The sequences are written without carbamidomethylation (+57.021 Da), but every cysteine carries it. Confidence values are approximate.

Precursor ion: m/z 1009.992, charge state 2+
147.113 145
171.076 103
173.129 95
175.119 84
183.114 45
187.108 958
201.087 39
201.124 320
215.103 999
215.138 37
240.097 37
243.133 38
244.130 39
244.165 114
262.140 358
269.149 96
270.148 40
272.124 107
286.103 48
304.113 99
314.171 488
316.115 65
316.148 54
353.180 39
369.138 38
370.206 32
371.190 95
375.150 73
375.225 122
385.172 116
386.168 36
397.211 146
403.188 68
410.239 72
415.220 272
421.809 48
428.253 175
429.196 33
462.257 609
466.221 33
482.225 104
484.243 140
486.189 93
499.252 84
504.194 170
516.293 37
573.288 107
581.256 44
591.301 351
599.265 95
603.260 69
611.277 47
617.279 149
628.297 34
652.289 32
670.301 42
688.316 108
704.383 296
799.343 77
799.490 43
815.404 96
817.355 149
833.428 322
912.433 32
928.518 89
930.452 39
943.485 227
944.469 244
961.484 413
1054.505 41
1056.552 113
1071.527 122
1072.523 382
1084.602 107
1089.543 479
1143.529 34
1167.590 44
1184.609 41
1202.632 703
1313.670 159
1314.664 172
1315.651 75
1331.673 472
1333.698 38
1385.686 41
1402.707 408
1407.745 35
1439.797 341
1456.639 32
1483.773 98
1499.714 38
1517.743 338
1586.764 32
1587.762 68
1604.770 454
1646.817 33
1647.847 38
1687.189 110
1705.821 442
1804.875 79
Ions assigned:
147.113  y1 +K
262.140  y2 +D
375.225  y3 +L
462.257  y4 +S
591.301  y5 +E
704.383  y6 +L
833.428  y7 +E
961.484  y8 +Q
1089.543  y9 +Q
1202.632  y10 +L
1331.673  y11 +E
1402.707  y12 +A
1517.743  y13 +D
1604.770  y14 +S
1705.821  y15 +T
1804.875  y16 +V
215.103  b2 +DV
314.171  b3 +V
415.220  b4 +T
617.279  b6 +SD
688.316  b7 +A
817.355  b8 +E
930.452  b9 +L
244.130  y2-H2O
573.288  y5-H2O
1071.527  y9-H2O
1072.523  y9-NH3
1184.609  y10-H2O
1313.670  y11-H2O
1385.686  y12-NH3
1499.714  y13-H2O
1586.764  y14-H2O
397.211  b4-H2O
484.243  b5-H2O
599.265  b6-H2O
670.301  b7-H2O
799.343  b8-H2O
912.433  b9-H2O
187.108  a2
173.129  int VT-CO
183.114  int VT-H2O
201.087  int AE
201.124  int VT
215.138  int EL-CO
243.133  int EL
286.103  int TSD-H2O
304.113  int TSD
316.115  int DAE
353.180  int ELQ-H2O
370.206  int LQQ
371.190  int ELQ
375.150  int TSDA
386.168  int QQE
429.196  int DAEL
499.252  int ELQQ
1314.664  y11-H2O M+1
Shortlist:
#1 DVVTSDAELQQELESLDK [firm]
PTMs: none | Theoretical neutral mass: 2017.9692 Da | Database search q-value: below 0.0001 | Residues whose order the peaks leave open: D1-V2

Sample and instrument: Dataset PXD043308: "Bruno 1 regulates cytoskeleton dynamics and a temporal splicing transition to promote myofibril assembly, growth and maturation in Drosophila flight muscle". Species: Drosophila melanogaster. Experimental condition: material: flight muscle. Proteins were cut into peptides with trypsin. Fragmentation by HCD; spectra measured on Q Exactive HF.